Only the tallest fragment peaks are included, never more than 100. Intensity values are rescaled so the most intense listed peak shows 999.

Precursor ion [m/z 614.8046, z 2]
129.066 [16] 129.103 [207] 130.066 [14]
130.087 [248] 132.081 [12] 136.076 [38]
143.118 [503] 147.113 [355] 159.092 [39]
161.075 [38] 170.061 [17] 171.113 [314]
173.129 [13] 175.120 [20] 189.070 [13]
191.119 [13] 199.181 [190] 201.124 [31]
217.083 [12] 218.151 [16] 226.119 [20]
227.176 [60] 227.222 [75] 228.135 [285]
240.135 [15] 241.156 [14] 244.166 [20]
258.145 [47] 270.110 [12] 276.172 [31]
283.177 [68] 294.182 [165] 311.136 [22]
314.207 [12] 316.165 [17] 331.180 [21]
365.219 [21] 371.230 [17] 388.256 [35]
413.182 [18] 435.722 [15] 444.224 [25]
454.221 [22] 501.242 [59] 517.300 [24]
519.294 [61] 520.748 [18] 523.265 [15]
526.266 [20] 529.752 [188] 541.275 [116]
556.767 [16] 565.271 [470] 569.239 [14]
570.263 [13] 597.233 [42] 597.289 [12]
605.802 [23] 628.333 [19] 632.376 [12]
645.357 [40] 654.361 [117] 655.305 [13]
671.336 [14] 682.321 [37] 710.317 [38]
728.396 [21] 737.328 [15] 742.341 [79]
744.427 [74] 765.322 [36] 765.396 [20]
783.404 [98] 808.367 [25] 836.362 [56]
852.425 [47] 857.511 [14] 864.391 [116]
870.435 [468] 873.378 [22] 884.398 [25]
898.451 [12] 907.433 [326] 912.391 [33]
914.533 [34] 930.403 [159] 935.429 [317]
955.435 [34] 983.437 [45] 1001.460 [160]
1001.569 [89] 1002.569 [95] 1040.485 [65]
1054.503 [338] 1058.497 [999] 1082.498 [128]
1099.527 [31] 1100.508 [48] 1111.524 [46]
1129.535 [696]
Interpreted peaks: internal AG = 129.07 | y1-H2O = 129.10 | y1-NH3 = 130.09 | a2 = 143.12 | y1 = 147.11 | internal GM-CO = 161.08 | b2 = 171.11 | internal GM = 189.07 | internal PGA = 226.12 | b3 = 228.14 | y2-H2O = 276.17 | y2 = 294.18 | y3 = 365.22 | y8++ = 435.72 | y9++ = 501.24 | y5 = 519.29 | y10-H2O++ = 520.75 | y10++ = 529.75 | y11++ = 565.27 | a6 = 569.24 | b6 = 597.23 | precursor-H2O++ = 605.80 | y6 = 632.38 | a7 = 682.32 | b7 = 710.32 | y7-H2O = 765.40 | y7 = 783.40 | y8-H2O = 852.43 | b9 = 864.39 | y8 = 870.44 | a10 = 907.43 | b10 = 935.43 | y10-H2O = 1040.49 | a11 = 1054.50 | y10 = 1058.50 | b11 = 1082.50 | y11-H2O = 1111.52 | y11 = 1129.54
Matches: {"VAGMSELPGAFK and a sodium ion in place of a proton (+21.982 Da), position not fixed by the fragments": "90%"}
Protein match: Myosin-9 isoform X1 (myh9b, A0AC58J082) | Protein's organism: Danio rerio | Precursor neutral mass: 1227.595 Da

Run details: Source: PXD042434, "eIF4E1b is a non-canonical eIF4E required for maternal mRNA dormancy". Sampled organism(s): Danio rerio. Proteolysis: trypsin. The data were collected using HCD fragmentation.